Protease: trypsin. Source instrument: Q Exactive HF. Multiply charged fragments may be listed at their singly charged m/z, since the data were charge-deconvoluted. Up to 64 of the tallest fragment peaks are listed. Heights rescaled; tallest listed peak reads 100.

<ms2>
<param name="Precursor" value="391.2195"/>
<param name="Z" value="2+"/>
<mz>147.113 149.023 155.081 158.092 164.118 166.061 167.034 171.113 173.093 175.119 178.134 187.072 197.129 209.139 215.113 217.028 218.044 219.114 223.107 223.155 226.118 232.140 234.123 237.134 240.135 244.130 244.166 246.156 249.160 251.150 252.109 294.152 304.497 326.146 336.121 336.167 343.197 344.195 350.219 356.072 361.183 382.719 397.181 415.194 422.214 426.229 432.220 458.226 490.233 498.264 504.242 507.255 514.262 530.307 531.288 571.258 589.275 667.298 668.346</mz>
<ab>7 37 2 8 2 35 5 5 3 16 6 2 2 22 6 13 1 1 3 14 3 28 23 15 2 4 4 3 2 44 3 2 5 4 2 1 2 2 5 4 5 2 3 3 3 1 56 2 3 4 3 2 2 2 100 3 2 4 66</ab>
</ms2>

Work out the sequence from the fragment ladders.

The 2+ precursor ion, m/z 391.2195, has neutral mass 780.424 Da.

From the C-terminus, the y series, with water plus one proton (19.018) as its origin:
y1 175.119: +156.101 = R
y2 232.140: +57.021 = G
y3 361.183: +129.043 = E
y4 432.220: +71.037 = A
y5 531.288: +99.068 = V
y6 668.346: +137.058 = H
Interval from the last y ion to the full peptide (MH+): 113.09 = L/I

b ions: N-terminus first, starting mass one proton (1.007):
b2 251.150: +250.143 = a gap consistent with H + L/I
b3 350.219: +99.069 = V

With a calculated mass of 780.424 Da, IHVAEGR is the matched peptide. The ladders do not distinguish L from I.

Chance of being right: 0.99
Marked peaks:
- 531.288: y5
- 668.346: y6
- 432.220: y4
- 251.150: b2
- 232.140: y2
- 209.139: internal-HV-CO
- 175.119: y1
- 237.134: internal-HV
- 223.155: a2
- 158.092: y1-NH3
- 215.113: y2-NH3
- 350.219: b3
- 361.183: y3
- 171.113: internal-VA
- 415.194: y4-NH3
- 514.262: y5-NH3
- 187.072: internal-EG